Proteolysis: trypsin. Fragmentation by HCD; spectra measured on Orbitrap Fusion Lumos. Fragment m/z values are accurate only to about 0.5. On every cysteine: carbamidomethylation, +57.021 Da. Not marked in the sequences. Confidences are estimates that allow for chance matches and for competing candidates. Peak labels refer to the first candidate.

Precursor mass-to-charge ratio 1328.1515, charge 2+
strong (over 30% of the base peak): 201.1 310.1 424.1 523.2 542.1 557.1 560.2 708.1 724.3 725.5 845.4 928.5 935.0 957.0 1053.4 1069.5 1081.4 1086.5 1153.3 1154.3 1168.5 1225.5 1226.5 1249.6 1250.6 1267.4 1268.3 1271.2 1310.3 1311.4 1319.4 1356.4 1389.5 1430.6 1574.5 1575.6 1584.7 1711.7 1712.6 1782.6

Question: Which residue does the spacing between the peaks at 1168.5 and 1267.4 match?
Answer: Gap of 98.9 observed, consistent with residue mass 99.1 for valine (V).

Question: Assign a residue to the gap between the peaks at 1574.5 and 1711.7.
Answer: It works out to 137.2, which fits histidine (H) (residue mass 137.1).

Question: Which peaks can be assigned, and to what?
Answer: 310.1 -> y_2, 424.1 -> y_3, 523.2 -> y_4, 725.5 -> y_6, 1053.4 -> y_9, 1225.5 -> y_11, 1574.5 -> y_14, 1711.7 -> y_15, 1782.6 -> y_16, 201.1 -> b_2, 560.2 -> b_5, 1081.4 -> b_10, 1168.5 -> b_11, 1267.4 -> b_12, 1430.6 -> b_13, 542.1 -> b_5-H2O, 1584.7 -> b_15-H2O, 845.4 -> b_16++ or a_8, 1319.4 -> precursor-H2O++, 1226.5 -> y_11 M+1, 1268.3 -> b_12 M+1, 1575.6 -> y_14 M+1, 1712.6 -> y_15 M+1

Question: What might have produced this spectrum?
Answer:
1. SLEDDISLAHSVYATSLQSDVNYK (0.90)

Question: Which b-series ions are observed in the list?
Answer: b2, b5, b10, b11, b12 and b13.

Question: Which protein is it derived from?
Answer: Nebulin-related-anchoring protein (NRAP, Q86VF7), residues 1081 to 1104.

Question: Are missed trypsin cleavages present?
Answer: No missed sites.

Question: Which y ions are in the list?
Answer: y2, y3, y4, y6, y9, y11, y14, y15 and y16.